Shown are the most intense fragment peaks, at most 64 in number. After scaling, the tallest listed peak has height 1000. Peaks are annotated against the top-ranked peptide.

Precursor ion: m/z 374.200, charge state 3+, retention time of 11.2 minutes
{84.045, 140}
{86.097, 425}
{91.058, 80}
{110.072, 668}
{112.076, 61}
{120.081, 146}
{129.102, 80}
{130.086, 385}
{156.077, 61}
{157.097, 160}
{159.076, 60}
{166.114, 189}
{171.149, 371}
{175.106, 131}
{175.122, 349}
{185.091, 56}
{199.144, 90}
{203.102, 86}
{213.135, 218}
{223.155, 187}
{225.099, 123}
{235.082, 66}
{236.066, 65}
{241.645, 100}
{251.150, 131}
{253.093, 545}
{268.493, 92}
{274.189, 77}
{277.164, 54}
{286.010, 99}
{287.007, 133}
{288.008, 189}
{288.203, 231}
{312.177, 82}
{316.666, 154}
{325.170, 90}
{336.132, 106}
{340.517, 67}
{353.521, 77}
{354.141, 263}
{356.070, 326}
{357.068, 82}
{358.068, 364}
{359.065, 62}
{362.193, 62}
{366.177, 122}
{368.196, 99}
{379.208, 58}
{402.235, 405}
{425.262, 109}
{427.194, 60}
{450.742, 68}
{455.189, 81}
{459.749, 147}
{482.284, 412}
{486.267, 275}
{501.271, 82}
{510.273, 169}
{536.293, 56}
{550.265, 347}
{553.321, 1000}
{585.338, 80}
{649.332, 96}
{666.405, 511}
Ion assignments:
553.321	y5
110.072	immonium H
253.093	DH internal
666.405	y6
86.097	immonium L/I
482.284	y4
402.235	y7^2
175.122	y1
550.265	b5-H2O
354.141	TDH internal
288.203	y2
213.135	y3^2
223.155	HI-CO internal
510.273	y9^2
459.749	y8^2
251.150	HI internal
175.106	a2
225.099	DH-CO internal
366.177	DHI internal
425.262	y3
336.132	TDH-H2O internal
241.645	y4^2
368.196	precursor-H2O^3
268.493	y7^3
203.102	b2
501.271	y9-H2O^2
455.189	b4
450.742	y8-H2O^2
340.517	y9^3
427.194	a4
379.208	HIAG internal
185.091	b2-H2O
536.293	y5-NH3
277.164	y5^2
Potential peptides:
- TTDHIAGHLR (prob. 0.99)
Chemical formula: C47H77N17O15
Monoisotopic mass: 1119.5785 Da
Bonds covered: 9 of 9
Precursor neutral mass: 1119.578 Da
Order taken from the database: none

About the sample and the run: The sample under study is from Frankia alni ACN14a. The sample: strain: ACN14a. Proteolysis: trypsin. The mass spectrometer used for acquisition was Q Exactive.